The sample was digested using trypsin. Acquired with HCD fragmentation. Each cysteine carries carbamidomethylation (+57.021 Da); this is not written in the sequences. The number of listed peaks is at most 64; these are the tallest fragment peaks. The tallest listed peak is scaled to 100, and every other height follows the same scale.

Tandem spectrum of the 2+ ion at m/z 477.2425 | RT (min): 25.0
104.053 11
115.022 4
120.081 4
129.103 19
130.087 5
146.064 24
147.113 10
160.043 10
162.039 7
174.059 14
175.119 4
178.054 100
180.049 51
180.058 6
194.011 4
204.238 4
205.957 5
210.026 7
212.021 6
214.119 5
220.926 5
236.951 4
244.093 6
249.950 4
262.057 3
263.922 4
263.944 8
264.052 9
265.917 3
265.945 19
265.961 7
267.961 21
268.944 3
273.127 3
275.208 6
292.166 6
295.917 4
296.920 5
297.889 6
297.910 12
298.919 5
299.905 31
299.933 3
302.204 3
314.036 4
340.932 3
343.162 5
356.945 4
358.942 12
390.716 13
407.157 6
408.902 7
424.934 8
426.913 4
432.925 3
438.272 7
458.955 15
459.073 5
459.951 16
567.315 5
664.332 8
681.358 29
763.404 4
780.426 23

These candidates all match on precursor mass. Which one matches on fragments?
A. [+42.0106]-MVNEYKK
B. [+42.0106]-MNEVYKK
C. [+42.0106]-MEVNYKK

A = [+42.0106]-MVNEYKK. Matched ions (b and y): 9 for A, 6 for B and 6 for C.

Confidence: 0.99
Peak identities: 147.113 y1+, 275.208 y2+, 438.272 y3+, 567.315 y4+, 681.358 y5+, 780.426 y6+, 390.716 y6++, 174.059 b1+, 273.127 b2+, 129.103 y1-H2O+, 130.087 y1-NH3+, 664.332 y5-NH3+, 763.404 y6-NH3+, 146.064 a1+, 343.162 int(VNE), 407.157 int(NEY), 104.053 immonium M